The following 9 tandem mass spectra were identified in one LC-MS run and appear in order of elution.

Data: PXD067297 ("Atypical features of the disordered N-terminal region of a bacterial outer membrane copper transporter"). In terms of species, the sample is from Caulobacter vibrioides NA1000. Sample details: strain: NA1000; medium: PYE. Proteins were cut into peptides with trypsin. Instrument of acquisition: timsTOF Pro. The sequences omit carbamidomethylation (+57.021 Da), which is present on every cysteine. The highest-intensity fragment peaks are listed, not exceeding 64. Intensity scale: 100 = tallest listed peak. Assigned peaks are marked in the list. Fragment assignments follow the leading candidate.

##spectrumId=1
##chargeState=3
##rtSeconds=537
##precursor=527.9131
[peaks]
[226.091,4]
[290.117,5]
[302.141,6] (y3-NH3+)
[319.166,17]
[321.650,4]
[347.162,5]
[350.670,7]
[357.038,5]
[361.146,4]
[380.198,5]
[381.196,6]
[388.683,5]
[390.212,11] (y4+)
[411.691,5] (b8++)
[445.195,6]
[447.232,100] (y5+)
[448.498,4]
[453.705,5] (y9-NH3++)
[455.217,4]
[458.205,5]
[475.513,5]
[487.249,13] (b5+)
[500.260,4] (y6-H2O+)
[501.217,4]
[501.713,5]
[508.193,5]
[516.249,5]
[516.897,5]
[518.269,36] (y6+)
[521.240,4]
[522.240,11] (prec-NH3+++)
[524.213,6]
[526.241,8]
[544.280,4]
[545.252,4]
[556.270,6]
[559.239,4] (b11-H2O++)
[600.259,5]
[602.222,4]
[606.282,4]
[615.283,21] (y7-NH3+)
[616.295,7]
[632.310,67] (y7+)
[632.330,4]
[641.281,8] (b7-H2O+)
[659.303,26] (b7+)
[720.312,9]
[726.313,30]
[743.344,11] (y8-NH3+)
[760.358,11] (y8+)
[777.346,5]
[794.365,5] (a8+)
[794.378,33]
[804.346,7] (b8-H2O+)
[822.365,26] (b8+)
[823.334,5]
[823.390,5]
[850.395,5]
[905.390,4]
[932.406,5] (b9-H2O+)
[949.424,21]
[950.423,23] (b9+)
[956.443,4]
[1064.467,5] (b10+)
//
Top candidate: TGKEADGYQNAGASGR
Est. probability: 90%
Runners-up: none close
Molecular formula: C63H100N22O26
Bond coverage: 7 of 15
Protein: Vitamin B12 receptor (CCNA_01826, A0A0H3C7I0)
Organism: Caulobacter vibrioides
Observed mass: 1580.717 Da

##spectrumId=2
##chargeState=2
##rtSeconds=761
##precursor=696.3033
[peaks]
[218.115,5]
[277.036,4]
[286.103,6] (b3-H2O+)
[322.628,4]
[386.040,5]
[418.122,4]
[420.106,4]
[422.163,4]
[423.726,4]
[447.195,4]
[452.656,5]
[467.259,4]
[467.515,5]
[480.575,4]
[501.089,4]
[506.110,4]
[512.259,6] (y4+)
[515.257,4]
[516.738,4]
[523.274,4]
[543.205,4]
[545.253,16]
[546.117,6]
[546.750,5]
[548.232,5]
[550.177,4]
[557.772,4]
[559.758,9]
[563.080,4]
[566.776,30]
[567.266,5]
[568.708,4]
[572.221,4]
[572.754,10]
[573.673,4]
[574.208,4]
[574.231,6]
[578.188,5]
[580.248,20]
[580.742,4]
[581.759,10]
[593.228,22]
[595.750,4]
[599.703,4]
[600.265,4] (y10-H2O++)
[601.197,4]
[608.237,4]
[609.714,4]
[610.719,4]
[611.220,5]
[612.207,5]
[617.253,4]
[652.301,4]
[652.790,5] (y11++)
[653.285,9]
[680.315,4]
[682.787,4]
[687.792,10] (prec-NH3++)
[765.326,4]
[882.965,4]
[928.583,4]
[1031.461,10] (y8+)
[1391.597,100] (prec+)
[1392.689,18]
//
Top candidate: SSEGPYCVEHAR
Est. probability: 90%
Runners-up: none close
Molecular formula: C57H86N18O21S
Bond coverage: 3 of 11
Protein: Cell cycle regulatory protein GcrA (gcrA, A0A0H3C9J4)
Organism: Caulobacter vibrioides
Observed mass: 1390.592 Da

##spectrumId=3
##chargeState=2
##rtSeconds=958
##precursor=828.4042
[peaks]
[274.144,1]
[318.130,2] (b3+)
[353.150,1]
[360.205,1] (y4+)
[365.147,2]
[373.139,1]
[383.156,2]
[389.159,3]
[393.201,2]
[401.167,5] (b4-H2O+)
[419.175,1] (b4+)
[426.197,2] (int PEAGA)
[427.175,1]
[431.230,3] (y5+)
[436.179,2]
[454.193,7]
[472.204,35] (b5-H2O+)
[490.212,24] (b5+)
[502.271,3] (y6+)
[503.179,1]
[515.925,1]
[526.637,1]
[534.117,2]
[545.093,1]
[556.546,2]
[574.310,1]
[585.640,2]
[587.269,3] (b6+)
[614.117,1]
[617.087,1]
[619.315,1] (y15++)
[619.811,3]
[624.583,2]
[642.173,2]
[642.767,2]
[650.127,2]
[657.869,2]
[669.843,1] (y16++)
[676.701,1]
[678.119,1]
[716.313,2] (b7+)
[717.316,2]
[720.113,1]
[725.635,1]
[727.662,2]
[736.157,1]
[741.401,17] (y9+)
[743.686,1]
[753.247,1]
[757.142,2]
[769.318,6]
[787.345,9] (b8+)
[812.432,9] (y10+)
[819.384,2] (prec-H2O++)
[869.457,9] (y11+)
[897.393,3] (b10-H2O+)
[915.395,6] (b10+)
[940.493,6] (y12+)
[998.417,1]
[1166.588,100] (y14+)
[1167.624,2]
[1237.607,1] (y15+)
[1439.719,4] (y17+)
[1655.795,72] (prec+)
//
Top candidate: TDTTAPEAGAPAAAAGGAR
Est. probability: 99%
Runners-up: none close
Molecular formula: C67H110N22O27
Bond coverage: 12 of 18
Protein: Small ribosomal subunit protein bS18 (rpsR, B8GVN5)
Organism: Caulobacter vibrioides
Observed mass: 1654.794 Da

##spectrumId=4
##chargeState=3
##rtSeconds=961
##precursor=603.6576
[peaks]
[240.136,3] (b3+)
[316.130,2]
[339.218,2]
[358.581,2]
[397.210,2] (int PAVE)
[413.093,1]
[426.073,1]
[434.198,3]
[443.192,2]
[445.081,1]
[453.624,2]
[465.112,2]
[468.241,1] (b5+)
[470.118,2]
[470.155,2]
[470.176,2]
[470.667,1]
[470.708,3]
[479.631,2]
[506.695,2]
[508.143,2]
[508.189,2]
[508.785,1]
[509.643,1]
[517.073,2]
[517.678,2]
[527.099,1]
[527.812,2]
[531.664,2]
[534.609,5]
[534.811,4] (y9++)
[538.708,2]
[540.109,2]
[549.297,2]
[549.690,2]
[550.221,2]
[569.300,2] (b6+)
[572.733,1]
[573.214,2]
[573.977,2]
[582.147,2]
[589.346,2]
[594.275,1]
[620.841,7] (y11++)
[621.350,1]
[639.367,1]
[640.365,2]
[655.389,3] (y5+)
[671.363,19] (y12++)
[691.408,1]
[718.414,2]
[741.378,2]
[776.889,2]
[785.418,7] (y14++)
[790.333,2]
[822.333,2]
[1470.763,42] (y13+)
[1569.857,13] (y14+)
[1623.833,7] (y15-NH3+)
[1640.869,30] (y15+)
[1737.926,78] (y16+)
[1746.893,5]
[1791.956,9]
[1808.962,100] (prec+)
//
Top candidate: APAVETGDGVKEPLNRR
Est. probability: 99%
Runners-up: none close
Molecular formula: C76H129N25O26
Bond coverage: 8 of 16
Protein: Peptidoglycan-associated outer membrane lipoprotein (CCNA_00784, A0A0H3C7T2)
Organism: Caulobacter vibrioides
Observed mass: 1807.951 Da

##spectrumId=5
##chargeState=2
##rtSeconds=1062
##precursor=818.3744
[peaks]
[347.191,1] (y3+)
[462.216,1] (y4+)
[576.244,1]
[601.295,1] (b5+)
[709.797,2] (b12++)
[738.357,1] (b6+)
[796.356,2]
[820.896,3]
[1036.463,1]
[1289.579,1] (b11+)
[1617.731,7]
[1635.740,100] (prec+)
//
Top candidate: TLDRDHFMSADEAK
Est. probability: 90%
Runners-up: none close
Molecular formula: C68H106N20O25S
Bond coverage: 5 of 13
Protein: ATP-dependent Clp protease proteolytic subunit (clpP, B8GX16)
Organism: Caulobacter vibrioides
Observed mass: 1634.734 Da

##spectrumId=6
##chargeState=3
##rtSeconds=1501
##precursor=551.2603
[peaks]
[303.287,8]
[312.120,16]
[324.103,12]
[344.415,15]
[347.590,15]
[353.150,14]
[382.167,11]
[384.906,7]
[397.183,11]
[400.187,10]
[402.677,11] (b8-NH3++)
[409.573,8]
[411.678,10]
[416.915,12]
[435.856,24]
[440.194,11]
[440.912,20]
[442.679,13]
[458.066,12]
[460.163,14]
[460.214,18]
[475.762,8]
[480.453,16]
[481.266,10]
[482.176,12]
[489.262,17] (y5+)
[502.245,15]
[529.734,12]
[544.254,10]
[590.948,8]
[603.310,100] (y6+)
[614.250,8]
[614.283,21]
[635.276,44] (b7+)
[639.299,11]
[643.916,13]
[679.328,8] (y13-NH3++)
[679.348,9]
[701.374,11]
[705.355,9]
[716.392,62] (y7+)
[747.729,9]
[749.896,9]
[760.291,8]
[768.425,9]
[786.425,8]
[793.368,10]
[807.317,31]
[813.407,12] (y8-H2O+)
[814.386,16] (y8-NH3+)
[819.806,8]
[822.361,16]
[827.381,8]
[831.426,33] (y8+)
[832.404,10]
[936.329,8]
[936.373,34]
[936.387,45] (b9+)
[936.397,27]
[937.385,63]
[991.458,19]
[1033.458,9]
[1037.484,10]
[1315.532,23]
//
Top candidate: GGYKGDGWDLNGEVGK
Est. probability: 90%
Runners-up: none close
Molecular formula: C72H106N20O25
Bond coverage: 5 of 15
Protein: N-acetyl-glucosamine/N-acetyl-chitin oligosaccharide outer membrane transporter nagA (nagA, A0A0H3C6W8)
Organism: Caulobacter vibrioides
Observed mass: 1650.759 Da

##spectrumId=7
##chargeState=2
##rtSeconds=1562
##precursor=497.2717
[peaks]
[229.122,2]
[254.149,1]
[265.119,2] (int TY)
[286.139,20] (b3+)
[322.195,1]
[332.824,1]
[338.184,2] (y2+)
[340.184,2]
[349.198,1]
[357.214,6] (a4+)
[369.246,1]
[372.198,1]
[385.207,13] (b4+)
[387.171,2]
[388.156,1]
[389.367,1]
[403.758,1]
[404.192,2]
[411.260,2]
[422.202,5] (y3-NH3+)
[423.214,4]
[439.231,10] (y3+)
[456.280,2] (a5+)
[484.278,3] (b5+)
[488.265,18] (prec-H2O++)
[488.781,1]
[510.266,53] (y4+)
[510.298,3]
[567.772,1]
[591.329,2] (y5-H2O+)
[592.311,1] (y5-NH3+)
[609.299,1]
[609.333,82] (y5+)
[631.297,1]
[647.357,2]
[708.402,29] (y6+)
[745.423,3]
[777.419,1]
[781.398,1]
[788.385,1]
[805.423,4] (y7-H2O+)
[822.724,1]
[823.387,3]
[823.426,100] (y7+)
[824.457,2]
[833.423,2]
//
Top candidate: GIDVVATYR
Est. probability: 99%
Runners-up: none close
Molecular formula: C44H72N12O14
Bond coverage: 6 of 8
Protein: TonB-dependent outer membrane receptor (CCNA_01149, A0A0H3C8R7)
Organism: Caulobacter vibrioides
Observed mass: 992.529 Da

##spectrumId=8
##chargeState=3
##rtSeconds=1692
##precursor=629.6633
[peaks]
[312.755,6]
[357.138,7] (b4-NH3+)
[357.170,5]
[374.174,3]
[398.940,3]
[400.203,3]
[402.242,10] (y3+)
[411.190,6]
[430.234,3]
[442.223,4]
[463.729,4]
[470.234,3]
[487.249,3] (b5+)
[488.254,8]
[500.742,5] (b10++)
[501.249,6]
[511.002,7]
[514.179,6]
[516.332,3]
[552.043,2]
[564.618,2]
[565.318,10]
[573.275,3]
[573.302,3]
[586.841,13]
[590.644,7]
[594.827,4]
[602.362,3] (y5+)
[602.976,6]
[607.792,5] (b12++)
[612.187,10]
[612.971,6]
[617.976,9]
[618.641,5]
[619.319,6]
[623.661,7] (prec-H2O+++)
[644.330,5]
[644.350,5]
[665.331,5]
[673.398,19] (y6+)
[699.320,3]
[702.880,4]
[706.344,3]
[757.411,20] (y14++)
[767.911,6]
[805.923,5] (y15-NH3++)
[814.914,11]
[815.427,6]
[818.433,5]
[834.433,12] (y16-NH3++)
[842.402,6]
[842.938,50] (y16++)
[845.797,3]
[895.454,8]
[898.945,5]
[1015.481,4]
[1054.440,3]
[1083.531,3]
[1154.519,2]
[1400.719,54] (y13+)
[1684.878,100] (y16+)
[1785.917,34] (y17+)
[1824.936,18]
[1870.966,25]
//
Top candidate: TTGNLNDARGDVASLNLR
Est. probability: 90%
Runners-up: none close
Molecular formula: C76H131N27O29
Bond coverage: 8 of 17
Protein: TonB-dependent outer membrane receptor (CCNA_01034, A0A0H3C8G9)
Organism: Caulobacter vibrioides
Observed mass: 1885.968 Da

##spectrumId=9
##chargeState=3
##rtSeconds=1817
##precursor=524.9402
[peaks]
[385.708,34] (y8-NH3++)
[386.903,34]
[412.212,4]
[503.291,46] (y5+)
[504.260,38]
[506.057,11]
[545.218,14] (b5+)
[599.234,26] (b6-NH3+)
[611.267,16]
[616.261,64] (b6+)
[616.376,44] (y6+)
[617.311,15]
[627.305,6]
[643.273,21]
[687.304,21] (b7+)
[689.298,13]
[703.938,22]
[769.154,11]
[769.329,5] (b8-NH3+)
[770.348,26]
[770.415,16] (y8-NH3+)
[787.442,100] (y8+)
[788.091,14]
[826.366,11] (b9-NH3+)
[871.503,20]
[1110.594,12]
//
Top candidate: SEVDNAAVGNLSGIAR
Est. probability: 90%
Runners-up: none close
Molecular formula: C64H109N21O25
Bond coverage: 6 of 15
Protein: OAR protein (CCNA_00974, A0A0H3C6X0)
Organism: Caulobacter vibrioides
Observed mass: 1571.799 Da